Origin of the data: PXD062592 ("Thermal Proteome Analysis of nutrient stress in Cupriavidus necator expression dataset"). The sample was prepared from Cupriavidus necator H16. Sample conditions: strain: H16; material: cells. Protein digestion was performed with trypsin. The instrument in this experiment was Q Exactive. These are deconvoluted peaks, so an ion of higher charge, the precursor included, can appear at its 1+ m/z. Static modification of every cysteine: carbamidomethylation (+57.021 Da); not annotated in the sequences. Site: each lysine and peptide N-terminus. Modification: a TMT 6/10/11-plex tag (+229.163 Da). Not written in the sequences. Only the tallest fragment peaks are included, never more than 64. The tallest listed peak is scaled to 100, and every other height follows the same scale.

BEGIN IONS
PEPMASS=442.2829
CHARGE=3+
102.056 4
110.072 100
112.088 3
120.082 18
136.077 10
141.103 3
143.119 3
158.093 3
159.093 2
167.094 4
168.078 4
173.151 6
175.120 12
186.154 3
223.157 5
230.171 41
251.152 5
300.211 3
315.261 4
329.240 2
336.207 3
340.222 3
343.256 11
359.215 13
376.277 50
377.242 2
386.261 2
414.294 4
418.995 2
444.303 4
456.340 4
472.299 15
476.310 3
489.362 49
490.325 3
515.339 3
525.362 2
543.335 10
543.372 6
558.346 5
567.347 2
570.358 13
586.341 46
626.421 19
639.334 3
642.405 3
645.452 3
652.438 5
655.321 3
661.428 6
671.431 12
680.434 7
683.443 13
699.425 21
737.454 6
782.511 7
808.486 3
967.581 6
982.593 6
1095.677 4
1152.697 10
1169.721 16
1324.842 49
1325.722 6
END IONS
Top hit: EINLHLK
Estimated confidence: 0.99
Mods: only the fixed ones
Monoisotopic mass: 1323.8280 Da
Mass error: -0.9 ppm
Protein match: Ribosome hibernation promoting factor (hpf, P28613)
Organism: Cupriavidus necator
Residues whose order the peaks leave open: none
Fragment ions:
- 102.056: imm. E
- 110.072: imm. H
- 223.157: LH-CO internal
- 230.171: tag ion
- 251.152: LH internal
- 359.215: b1
- 376.277: y1
- 444.303: a2
- 472.299: b2
- 489.362: y2
- 558.346: a3
- 586.341: b3
- 626.421: y3
- 671.431: a4
- 699.425: b4
- 1324.842: precursor